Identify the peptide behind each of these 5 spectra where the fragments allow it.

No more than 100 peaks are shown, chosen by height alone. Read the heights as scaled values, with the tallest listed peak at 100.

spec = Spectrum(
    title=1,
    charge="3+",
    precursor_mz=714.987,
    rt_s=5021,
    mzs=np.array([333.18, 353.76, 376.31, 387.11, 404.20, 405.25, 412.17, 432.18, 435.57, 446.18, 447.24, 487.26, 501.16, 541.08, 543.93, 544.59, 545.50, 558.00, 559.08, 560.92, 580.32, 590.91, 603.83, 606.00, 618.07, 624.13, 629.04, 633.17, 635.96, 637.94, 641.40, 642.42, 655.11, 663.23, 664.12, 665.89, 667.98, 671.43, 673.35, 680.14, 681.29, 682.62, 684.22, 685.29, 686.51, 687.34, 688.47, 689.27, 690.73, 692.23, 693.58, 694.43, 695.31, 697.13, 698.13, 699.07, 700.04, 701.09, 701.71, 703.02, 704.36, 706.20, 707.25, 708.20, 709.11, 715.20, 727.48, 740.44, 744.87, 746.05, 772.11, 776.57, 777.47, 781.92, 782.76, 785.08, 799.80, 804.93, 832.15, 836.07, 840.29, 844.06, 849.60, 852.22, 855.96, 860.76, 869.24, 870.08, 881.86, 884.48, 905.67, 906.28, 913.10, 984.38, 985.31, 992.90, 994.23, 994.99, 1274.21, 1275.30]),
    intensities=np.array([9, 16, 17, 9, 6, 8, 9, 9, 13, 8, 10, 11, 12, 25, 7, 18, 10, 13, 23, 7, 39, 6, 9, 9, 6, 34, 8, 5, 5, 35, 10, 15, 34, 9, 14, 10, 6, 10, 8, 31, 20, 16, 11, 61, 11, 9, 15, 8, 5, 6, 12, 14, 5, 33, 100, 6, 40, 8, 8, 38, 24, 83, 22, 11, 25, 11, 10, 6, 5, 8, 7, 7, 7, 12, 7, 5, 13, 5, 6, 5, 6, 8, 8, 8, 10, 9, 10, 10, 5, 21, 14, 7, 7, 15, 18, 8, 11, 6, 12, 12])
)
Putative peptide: (tmt)-FC(cam)FC(cam)EDADYPYLGTR, probability 90%
Calculated monoisotopic mass: 2141.9390 Da; Matched intensity: 21%; Bond coverage: 6 of 14; Protein's organism: Mus musculus; Order not shown by the fragments: F1-F3, C4-A7, P10-Y11, G13-R15
Fragment ions: y3 at 333.18; y6++ at 353.76; y7++ at 435.57; y4 at 446.18; b7++ at 580.32; b8++ at 637.94; b3 at 684.22; y6-H2O at 688.47; y6 at 706.20; y6 iso1 at 707.25; prec-H2O+++ at 709.11; b11-H2O++ at 840.29; b11++ at 849.60; y8 at 984.38

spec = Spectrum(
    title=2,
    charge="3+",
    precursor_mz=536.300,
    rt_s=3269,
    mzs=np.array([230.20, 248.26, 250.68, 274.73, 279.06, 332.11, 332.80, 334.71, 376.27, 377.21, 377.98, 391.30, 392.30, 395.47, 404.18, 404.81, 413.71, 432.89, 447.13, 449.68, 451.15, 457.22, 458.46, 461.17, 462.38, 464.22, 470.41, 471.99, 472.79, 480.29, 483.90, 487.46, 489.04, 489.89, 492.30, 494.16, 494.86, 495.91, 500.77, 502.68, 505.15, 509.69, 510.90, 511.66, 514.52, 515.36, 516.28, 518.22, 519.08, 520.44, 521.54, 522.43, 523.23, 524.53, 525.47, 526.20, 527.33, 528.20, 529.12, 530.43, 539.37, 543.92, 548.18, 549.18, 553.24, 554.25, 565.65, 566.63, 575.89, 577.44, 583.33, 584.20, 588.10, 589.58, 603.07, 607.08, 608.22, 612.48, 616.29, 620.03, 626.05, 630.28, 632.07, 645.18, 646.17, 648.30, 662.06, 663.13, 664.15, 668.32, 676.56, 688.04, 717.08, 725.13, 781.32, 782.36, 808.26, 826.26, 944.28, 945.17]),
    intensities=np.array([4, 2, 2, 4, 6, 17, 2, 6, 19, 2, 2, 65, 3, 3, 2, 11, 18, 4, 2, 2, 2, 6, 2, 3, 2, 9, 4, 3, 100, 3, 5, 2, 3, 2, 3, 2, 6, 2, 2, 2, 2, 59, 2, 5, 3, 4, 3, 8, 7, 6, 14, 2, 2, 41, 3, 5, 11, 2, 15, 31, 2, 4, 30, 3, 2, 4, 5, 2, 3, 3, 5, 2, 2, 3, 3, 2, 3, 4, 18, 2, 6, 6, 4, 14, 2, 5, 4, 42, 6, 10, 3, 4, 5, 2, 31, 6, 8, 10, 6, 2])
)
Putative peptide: (tmt)-LNPNLYDN(deam)GK(tmt), probability 98%
Calculated monoisotopic mass: 1605.8768 Da; Matched intensity: 52%; Bond coverage: 7 of 9; Protein's organism: Mus musculus; Order not shown by the fragments: L1-N2, N8-G9
Fragment ions: y4++ at 332.11; y1 at 376.27; y1 iso1 at 377.21; b5++ at 391.30; y5-H2O++ at 404.81; y5++ at 413.71; b2 at 457.22; b6-H2O++ or b6-NH3++ at 464.22; b6++ at 472.79; a3 at 526.20; y7++ at 527.33; y3 at 548.18; y3 iso1 at 549.18; b3 at 554.25; b9++ at 616.29; y4-H2O at 645.18; y4 at 663.13; y4 iso1 at 664.15; b4 at 668.32; b5 at 781.32; b5 iso1 at 782.36; y5 at 826.26

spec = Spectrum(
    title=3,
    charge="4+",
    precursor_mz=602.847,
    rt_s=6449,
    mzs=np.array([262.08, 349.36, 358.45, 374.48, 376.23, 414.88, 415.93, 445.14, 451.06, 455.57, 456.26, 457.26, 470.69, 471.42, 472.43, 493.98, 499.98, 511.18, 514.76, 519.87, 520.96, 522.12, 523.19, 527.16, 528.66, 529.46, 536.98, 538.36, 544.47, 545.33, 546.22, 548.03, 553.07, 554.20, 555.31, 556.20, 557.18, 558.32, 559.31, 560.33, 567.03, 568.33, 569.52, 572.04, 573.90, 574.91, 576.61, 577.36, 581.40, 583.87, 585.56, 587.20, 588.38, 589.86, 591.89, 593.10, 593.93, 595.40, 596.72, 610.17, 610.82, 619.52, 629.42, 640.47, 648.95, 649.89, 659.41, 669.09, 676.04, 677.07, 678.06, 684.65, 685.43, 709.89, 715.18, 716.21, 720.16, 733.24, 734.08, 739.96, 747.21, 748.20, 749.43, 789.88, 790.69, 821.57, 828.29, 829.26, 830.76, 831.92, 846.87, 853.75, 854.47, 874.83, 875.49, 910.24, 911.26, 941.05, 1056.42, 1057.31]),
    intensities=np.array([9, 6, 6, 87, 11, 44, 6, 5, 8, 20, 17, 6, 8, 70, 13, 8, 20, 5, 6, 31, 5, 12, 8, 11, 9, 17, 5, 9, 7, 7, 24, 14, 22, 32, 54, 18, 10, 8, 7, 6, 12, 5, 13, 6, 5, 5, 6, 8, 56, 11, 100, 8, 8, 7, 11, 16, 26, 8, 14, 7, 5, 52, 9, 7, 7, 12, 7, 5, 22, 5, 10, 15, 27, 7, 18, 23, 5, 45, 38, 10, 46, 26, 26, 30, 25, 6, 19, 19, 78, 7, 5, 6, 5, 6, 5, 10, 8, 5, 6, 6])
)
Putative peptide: (tmt)-TLLTGLLDLQAQYPQFISR isolated at M+2, probability 99%
Calculated monoisotopic mass: 2405.3521 Da; Matched intensity: 36%; Bond coverage: 8 of 18; Protein's organism: Mus musculus; Order not shown by the fragments: T1-L6, D8-L9, Q12-Y13, P14-Q15, F16-I17, S18-R19
Fragment ions: y2 at 262.08; y6++ at 374.48; y8++ at 519.87; y4 at 522.12; a3 at 529.46; y9++ at 555.31; b9++ at 585.56; y10++ at 619.52; y11++ or b11-H2O++ at 676.04; y12++ at 733.24; y6 at 747.21; y6 iso1 at 748.20; y13++ at 789.88; b13++ at 830.76

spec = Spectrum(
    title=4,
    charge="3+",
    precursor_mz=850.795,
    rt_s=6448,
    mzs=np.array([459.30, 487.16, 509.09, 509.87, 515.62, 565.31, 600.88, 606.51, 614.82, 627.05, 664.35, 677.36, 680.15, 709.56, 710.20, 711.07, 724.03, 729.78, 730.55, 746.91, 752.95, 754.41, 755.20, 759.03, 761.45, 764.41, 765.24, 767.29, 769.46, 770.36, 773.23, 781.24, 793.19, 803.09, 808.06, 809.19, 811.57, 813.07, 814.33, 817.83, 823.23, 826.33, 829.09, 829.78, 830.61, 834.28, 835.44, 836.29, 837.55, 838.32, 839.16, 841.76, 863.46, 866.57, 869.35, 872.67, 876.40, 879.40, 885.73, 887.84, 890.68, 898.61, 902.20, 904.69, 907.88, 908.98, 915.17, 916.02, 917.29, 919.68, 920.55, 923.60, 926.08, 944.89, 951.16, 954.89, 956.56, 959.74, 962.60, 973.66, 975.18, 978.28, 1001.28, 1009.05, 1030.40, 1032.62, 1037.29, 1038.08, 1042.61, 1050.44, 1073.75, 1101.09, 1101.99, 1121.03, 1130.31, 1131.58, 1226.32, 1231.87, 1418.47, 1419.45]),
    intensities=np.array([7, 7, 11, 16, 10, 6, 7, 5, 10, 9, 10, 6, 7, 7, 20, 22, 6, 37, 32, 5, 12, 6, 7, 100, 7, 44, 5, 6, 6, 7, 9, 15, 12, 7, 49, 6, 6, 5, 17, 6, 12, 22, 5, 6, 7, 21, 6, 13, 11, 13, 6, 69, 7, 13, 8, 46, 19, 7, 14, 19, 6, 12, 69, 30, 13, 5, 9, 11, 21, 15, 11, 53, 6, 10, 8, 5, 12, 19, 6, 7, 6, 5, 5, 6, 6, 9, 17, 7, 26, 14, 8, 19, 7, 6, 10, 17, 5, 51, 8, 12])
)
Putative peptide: (tmt)-MQQVGGSGQTESSLPGRSRK(tmt) isolated at M+2, probability 35%; none of these, probability 65%
Fragment ions: b12++ at 710.20; b5 at 773.23; b6 at 830.61; y16++ or b7 at 917.29; b8-H2O or b17-H2O++ at 956.56; b18++ at 1009.05; y7 at 1042.61

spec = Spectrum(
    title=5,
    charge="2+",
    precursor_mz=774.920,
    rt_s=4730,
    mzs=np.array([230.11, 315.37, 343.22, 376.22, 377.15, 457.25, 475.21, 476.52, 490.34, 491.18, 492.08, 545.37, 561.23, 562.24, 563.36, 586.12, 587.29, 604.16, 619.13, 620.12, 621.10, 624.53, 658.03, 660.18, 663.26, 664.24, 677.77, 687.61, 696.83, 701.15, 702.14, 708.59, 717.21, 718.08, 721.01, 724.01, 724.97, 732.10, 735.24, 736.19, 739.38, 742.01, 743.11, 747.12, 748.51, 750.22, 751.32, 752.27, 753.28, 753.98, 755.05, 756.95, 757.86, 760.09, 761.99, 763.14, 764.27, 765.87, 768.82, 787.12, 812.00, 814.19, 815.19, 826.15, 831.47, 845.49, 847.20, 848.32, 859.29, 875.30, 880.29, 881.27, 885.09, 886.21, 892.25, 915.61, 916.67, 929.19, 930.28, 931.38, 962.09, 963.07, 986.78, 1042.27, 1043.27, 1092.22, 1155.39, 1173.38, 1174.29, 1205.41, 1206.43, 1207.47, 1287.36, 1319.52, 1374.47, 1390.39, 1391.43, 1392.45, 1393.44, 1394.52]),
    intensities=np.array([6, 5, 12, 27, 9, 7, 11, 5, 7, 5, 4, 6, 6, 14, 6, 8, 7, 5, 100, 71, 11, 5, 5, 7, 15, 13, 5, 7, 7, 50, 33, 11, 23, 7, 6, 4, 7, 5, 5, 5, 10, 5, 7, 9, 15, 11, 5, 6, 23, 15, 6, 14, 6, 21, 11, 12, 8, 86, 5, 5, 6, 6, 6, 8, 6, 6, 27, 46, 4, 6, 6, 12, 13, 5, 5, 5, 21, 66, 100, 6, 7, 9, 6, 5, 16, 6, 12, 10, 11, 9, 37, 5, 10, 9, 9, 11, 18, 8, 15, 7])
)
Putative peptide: (tmt)-INEDIDLMISR isolated at M+1, probability 98%
Calculated monoisotopic mass: 1546.8228 Da; Matched intensity: 24%; Bond coverage: 8 of 10; Protein's organism: Mus musculus; Order not shown by the fragments: I9-R11
Fragment ions: b1 at 343.22; b2 at 457.25; b3 at 586.12; y5 at 619.13; b4 at 701.15; y6-NH3 at 717.21; y6-NH3 iso1 at 718.08; b5 at 814.19; y7 at 847.20; b6 at 929.19; b7 at 1042.27; b8-H2O at 1155.39; b8 at 1173.38; y10 at 1205.41

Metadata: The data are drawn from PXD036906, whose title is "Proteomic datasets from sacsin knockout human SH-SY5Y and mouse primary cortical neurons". Sample from Mus musculus. Peptides were generated by digestion with trypsin. Precursors were fragmented using CID. Fragment m/z values are accurate only to about 0.5.